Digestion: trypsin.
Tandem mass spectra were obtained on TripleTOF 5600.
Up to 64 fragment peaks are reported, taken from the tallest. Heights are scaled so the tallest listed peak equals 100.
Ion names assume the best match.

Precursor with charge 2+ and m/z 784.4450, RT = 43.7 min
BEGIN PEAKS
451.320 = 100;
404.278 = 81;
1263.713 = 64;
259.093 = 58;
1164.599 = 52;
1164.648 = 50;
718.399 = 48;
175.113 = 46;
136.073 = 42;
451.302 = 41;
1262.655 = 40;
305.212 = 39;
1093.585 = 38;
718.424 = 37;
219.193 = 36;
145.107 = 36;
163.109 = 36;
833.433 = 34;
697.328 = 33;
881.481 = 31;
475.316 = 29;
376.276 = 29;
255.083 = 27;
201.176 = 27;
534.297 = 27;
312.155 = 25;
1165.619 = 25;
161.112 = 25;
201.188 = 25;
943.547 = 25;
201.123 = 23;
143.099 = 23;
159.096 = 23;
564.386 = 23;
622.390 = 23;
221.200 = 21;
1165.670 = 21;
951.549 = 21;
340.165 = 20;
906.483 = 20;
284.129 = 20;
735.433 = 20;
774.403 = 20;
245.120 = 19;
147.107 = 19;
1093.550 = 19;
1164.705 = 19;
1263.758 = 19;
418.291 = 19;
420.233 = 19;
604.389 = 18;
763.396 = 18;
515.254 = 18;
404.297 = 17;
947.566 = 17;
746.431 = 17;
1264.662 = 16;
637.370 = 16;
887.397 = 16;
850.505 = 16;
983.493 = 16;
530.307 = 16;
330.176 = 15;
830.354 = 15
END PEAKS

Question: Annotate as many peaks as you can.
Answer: 305.212 tag ion, 404.278 b1, 475.316 b2, 622.390 b3, 718.399 y6, 833.433 y7, 850.505 b5, 951.549 b6, 1093.585 y9, 1164.648 y10

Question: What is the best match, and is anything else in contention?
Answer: [iTRAQ8plex]-VAFIDTVETLR
Estimated confidence: secure, 99%
Also possible: none close

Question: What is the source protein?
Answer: 1,3-beta-glucan synthase (Ahy_A09g041747, A0A445BDN6), residues 1318 to 1328; it is shared, with other genes numbering 1.

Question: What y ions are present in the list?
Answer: y6, y7, y9 and y10.

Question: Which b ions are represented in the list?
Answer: b1, b2, b3, b5 and b6.

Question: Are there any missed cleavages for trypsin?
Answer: None.